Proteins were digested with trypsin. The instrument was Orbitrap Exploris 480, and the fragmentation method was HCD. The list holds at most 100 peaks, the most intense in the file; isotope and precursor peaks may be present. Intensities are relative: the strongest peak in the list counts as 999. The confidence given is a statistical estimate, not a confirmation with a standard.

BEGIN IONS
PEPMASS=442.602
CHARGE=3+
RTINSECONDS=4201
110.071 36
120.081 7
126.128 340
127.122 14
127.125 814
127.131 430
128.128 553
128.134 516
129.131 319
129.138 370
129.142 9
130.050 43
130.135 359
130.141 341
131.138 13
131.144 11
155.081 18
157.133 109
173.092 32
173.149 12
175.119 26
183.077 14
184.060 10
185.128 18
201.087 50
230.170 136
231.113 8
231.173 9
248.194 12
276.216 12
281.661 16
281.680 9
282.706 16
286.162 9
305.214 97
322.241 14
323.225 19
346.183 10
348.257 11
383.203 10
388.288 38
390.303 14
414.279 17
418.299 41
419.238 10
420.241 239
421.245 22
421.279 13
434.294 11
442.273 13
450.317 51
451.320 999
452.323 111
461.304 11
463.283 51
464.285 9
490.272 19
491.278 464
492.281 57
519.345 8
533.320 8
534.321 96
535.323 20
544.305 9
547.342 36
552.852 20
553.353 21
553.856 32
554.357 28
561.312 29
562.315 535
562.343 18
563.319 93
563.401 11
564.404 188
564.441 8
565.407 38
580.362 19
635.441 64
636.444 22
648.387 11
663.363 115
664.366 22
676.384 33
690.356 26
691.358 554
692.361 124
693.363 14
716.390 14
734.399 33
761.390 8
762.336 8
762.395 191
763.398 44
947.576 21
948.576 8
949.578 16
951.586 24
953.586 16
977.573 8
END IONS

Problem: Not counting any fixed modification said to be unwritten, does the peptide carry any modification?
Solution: Yes. What should be reported: a TMTpro tag on the N-terminus and a TMTpro tag on K7.

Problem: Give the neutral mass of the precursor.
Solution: Take the m/z, subtract 1.00728, multiply what remains by 3, and you get 1324.784 Da.

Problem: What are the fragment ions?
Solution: 451.320: y1 +K(+304.21), 564.404: y2 +I, 282.706: y2²⁺, 635.441: y3 +A, 420.241: b1 +(+304.21)-D, 491.278: b2 +A, 562.315: b3 +A, 691.358: b4 +E, 762.395: b5 +A, 434.294: y1-NH3, 544.305: b3-H2O, 463.283: a2, 534.321: a3, 663.363: a4, 734.399: a5, 157.133: int. AI-CO, 173.092: int. AE-CO, 183.077: int. AE-H2O, 185.128: int. AI, 201.087: int. AE, 305.214: tag ion, 126.128: reporter ion, 127.122: reporter ion, 127.125: reporter ion, 127.131: reporter ion, 128.128: reporter ion, 128.134: reporter ion, 129.131: reporter ion, 129.138: reporter ion, 129.142: reporter ion, 130.135: reporter ion, 130.141: reporter ion, 131.138: reporter ion, 131.144: reporter ion, 421.245: b1 M+1, 452.323: y1 M+1, 464.285: a2 M+1, 492.281: b2 M+1, 535.323: a3 M+1, 563.319: b3 M+1, 565.407: y2 M+1, 636.444: y3 M+1, 664.366: a4 M+1, 692.361: b4 M+1, 693.363: b4 M+2, 763.398: b5 M+1

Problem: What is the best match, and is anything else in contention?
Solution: (+304.21)-DAAEAIK(+304.21) [99%]

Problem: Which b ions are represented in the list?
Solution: b1, b2, b3, b4 and b5.

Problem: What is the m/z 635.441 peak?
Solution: The identity of the m/z 635.441 peak is y3: the last 3 residues (AIK), charge 1+.

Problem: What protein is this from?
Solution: Isocitrate dehydrogenase [NADP] cytoplasmic (IDH1, O75874), residues 59 to 65.